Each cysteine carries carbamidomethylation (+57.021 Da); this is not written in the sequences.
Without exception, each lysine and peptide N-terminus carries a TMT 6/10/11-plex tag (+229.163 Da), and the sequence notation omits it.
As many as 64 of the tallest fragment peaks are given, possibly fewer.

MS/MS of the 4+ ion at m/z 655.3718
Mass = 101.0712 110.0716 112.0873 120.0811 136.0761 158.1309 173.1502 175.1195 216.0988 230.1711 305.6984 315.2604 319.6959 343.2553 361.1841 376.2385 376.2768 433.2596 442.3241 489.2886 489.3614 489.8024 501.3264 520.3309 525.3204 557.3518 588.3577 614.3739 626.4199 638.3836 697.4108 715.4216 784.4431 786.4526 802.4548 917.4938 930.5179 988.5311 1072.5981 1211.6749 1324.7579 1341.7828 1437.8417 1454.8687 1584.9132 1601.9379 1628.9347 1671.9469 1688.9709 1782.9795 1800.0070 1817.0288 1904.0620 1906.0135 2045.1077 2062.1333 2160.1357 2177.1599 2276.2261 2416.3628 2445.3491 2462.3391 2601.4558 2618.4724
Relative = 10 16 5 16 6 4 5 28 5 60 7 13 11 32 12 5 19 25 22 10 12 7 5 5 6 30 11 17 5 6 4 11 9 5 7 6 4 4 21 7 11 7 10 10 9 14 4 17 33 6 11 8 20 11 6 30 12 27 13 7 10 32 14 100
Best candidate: LVN(deam)GTSQSFIIRPQKEGER (near certain, 99%)
Monoisotopic mass: 2617.4593 Da
Precursor error: -0.5 ppm
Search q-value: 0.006
Protein: Focal adhesion kinase 1 (PTK2, Q05397)
Protein positions: 350-368
Residues whose order the peaks leave open: I11-R12, P13-E16, G17-E18
Peak labels:
2618.4724	precursor
230.1711	whole tag
1688.9709	y12
343.2553	b1
557.3518	b3
2062.1333	y16
175.1195	y1
2177.1599	y17
442.3241	b2
1072.5981	y7
1904.0620	y14
614.3739	b4
1671.9469	y12-NH3
120.0811	imm(F)
1601.9379	y11
315.2604	a1
2276.2261	y18
361.1841	y3
2160.1357	y17-NH3
715.4216	b5
1324.7579	y9-NH3
1800.0070	y13-NH3
1437.8417	y10-NH3
1454.8687	y10
101.0712	imm(Q)
1584.9132	y11-NH3
784.4431	b6-H2O
1817.0288	y13
1341.7828	y9
802.4548	b6
1211.6749	y8-NH3
2045.1077	y16-NH3
112.0873	imm(R-NH3)
216.0988	internal-SQ
930.5179	b7
697.4108	b5-H2O

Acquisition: The material is from Homo sapiens. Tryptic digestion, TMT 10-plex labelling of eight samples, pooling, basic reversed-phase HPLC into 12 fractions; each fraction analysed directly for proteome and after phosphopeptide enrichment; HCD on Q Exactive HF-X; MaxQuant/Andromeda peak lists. The digestion used trypsin. The experiment used Q Exactive HF-X as its mass spectrometer. Charge deconvolution was applied to those fragments whose charge was readable.